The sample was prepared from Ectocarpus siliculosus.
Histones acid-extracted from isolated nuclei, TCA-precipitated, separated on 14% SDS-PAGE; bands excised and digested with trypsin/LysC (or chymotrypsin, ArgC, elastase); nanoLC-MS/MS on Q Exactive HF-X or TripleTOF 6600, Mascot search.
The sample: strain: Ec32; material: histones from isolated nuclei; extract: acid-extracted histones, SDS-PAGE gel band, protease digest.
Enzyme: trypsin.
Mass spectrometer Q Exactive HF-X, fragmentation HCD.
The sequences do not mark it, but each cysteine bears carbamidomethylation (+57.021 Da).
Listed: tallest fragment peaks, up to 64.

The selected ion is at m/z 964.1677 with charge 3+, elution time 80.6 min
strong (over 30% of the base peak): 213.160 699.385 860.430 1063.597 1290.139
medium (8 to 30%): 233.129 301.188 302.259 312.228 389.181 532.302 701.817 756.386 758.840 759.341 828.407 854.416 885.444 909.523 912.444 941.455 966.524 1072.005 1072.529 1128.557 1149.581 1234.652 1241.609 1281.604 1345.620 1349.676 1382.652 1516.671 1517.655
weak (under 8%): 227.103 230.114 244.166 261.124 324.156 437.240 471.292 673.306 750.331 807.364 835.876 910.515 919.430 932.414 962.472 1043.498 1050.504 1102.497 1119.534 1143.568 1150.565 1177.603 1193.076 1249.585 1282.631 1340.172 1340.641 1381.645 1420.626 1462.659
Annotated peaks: 244.166 is y2 +PK; 301.188 is y3 +G; 471.292 is y5 +GL; 699.385 is y7 +PM; 909.523 is y9 +PI; 1063.597 is y11 +PG; 532.302 is y11²⁺; 1234.652 is y13 +GN; 1349.676 is y14 +D; 912.444 is y18²⁺; 1043.498 is y20²⁺ +YV; 1072.005 is y21²⁺ +G; 1128.557 is y22²⁺ +L; 1193.076 is y23²⁺ +E; 1241.609 is y24²⁺ +P; 1290.139 is y25²⁺ +P; 860.430 is y25³⁺; 213.160 is b2 +IV; 312.228 is b3 +V; 1119.534 is y22-H2O²⁺; 1281.604 is y25-NH3²⁺; 227.103 is internal-PE; 324.156 is internal-PPE; 437.240 is internal-PPEL
Best match: IVVPPELGYVEGCKDGNPGPIPMGLGPK
Estimated probability: 99%
Mods: only the fixed ones | Elemental formula: C130H208N32O38S2 | Calculated monoisotopic mass: 2889.4769 Da | Precursor mass error: +1.5 ppm | Share of listed intensity explained: 60% | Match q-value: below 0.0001 | Protein's organism: Ectocarpus siliculosus | Measured neutral mass: 2889.481 Da | Residues whose order the peaks leave open: I1-V2, Y9-V10, E11-K14, G16-N17, P18-G19, P20-I21, P22-M23, G24-L25, P27-K28